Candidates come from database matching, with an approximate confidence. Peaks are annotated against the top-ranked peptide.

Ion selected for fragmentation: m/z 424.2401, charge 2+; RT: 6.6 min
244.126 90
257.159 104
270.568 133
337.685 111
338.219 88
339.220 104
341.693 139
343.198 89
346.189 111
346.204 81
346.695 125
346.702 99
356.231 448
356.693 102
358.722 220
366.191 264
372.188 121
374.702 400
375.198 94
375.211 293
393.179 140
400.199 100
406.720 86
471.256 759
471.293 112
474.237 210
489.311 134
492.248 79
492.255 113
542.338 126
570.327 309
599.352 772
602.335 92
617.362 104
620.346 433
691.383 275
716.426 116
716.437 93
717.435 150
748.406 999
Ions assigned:
393.18 → y3+
492.25 → y4+
620.35 → y5+
691.38 → y6+
346.19 → y6++
748.41 → y7+
374.70 → y7++
356.23 → b4+
570.33 → b6+
474.24 → y4-H2O+
602.34 → y5-H2O+
337.69 → y6-NH3++
366.19 → y7-NH3++
338.22 → b4-H2O+
343.20 → KVD internal
471.29 → KVDK internal
Match: VGAKVDKM
Conf.: 99%
Formula: C36H66N10O11S
Theoretical neutral mass: 846.4633 Da
Precursor error: +2.7 ppm
Intensity explained: 49%
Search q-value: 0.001
Species: Mus musculus

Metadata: Material from Mus musculus was analysed. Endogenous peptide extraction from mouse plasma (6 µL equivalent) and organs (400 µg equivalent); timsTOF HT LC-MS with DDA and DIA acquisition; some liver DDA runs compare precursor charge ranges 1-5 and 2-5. The sample: material: plasma; extract: endogenous peptide extract. Sample preparation did not include digestion with a protease. Instrument = timsTOF HT.